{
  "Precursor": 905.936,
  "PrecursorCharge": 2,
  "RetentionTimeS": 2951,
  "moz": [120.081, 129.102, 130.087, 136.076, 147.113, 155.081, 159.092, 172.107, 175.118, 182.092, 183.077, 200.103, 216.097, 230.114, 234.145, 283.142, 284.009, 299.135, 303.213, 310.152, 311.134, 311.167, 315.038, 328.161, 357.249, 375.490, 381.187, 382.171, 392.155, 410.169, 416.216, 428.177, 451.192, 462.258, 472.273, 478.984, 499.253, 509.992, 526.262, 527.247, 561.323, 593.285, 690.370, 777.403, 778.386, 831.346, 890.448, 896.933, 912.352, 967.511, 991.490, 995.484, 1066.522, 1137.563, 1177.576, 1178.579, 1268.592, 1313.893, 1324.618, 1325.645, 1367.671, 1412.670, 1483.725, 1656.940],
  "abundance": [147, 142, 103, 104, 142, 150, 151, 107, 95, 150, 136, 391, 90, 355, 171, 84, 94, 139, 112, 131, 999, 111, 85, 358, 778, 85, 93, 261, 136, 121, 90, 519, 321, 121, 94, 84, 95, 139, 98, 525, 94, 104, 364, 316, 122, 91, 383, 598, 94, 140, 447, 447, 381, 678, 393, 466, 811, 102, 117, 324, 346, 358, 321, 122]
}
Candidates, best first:
#1 QAQASFWTAEEVDLSK isolated at M+1, probable, 90%
Mods: none | Formula: C80H120N20O28 | Theoretical neutral mass: 1808.8581 Da | Matched intensity: 41% | Protein's organism: Homo sapiens | Measured neutral mass: 1809.857 Da (M+1 peak)
Peaks accounted for:
- y1, 147.113
- y2, 234.145
- y4, 462.258
- y5, 561.323
- y6, 690.370
- y8, 890.448
- y9, 991.490
- y10, 1177.576
- y11, 1324.618
- b2, 200.103
- b3, 328.161
- y1-H2O, 129.102
- y1-NH3, 130.087
- b2-H2O, 182.092
- b2-NH3, 183.077
- b3-H2O, 310.152
- b3-NH3, 311.134
- b4-H2O, 381.187
- b4-NH3, 382.171
- a2, 172.107
- p-NH3²⁺, 896.933
- immonium F, 120.081
- immonium W, 159.092
- y10 iso1, 1178.579

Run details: This one is from Homo sapiens. The proteins had been digested by trypsin. Fragmented by HCD.